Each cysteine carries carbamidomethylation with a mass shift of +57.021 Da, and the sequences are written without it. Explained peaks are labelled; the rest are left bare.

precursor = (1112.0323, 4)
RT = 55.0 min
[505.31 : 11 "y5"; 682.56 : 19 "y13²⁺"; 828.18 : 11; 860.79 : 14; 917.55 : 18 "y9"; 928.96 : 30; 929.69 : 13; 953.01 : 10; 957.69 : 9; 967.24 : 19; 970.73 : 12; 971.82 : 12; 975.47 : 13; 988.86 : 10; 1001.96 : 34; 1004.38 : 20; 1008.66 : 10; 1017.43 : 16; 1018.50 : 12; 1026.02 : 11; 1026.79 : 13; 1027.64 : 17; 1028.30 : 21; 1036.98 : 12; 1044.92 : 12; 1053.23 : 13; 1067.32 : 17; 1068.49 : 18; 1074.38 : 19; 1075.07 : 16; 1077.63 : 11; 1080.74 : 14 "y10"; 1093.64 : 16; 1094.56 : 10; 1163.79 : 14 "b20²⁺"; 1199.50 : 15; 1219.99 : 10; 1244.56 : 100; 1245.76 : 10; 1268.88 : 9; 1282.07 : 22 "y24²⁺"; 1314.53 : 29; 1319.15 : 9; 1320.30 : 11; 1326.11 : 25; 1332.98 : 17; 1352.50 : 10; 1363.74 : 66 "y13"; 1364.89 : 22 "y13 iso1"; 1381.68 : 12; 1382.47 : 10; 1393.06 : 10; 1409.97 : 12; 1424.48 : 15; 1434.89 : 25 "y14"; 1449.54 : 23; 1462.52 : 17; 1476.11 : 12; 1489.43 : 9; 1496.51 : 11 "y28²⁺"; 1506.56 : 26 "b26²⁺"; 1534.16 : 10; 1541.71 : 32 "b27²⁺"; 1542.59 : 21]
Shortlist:
1. YPTSLKPFYMQ[Deamidated]PASDREDVVLCADLIAPEGYGEIIGGSER: weak, 50%
2. YPTSLKPFYMQPASDR[Deamidated]EDVVLCADLIAPEGYGEIIGGSER: very weak, 10%
3. YPTSLKPFYMQPASDREDVVLCADLIAPEGYGEIIGGSER via the M+1 peak: very weak, 5%

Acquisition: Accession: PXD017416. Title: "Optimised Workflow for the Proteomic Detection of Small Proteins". The analysed material came from Bacillus subtilis subsp. subtilis str. 168. The digest was prepared with trypsin. Fragmentation | CID. Fragment tolerance: 0.5 m/z.